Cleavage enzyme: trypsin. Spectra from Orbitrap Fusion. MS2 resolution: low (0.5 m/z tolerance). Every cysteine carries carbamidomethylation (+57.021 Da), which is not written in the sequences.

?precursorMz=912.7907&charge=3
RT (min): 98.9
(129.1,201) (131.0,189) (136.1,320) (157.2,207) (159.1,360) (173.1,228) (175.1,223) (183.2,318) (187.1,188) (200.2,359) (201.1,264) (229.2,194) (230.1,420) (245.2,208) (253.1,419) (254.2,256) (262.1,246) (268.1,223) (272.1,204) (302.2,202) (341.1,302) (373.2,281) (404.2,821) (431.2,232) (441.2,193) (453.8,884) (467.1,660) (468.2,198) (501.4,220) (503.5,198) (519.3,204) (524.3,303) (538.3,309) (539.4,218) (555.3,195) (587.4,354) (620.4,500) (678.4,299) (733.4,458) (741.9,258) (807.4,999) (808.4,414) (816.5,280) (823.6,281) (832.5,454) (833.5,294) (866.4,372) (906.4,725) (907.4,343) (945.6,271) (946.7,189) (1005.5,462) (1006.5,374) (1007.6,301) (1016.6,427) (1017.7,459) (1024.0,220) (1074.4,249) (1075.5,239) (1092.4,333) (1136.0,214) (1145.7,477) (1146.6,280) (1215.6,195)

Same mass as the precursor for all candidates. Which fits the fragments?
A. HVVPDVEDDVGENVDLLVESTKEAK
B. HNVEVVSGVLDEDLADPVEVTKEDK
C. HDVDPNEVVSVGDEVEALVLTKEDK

C: HDVDPNEVVSVGDEVEALVLTKEDK. Matched b and y ions by option: 4 for A, 4 for B and 20 for C.

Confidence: near certain, 99%
Peaks accounted for:
m/z 807.4: b7
m/z 453.8: b8²⁺
m/z 404.2: b7²⁺
m/z 906.4: b8
m/z 467.1: b4
m/z 620.4: y5
m/z 1145.7: y10
m/z 1005.5: b9
m/z 733.4: y6
m/z 832.5: y7
m/z 1016.6: y9
m/z 253.1: b2
m/z 808.4: b7+i
m/z 1006.5: b9+i
m/z 866.4: y16²⁺
m/z 907.4: b8+i
m/z 1092.4: b10
m/z 678.4: b6 or y12-H2O²⁺
m/z 833.5: y7+i
m/z 373.2: y3-H2O
m/z 1146.6: y10+i
m/z 945.6: y8
m/z 1074.4: b10-H2O
m/z 262.1: y2
m/z 1136.0: y21²⁺
m/z 245.2: y2-NH3
m/z 519.3: y4
m/z 129.1: y1-H2O
m/z 503.5: b9²⁺
m/z 468.2: b4+i
m/z 946.7: y8+i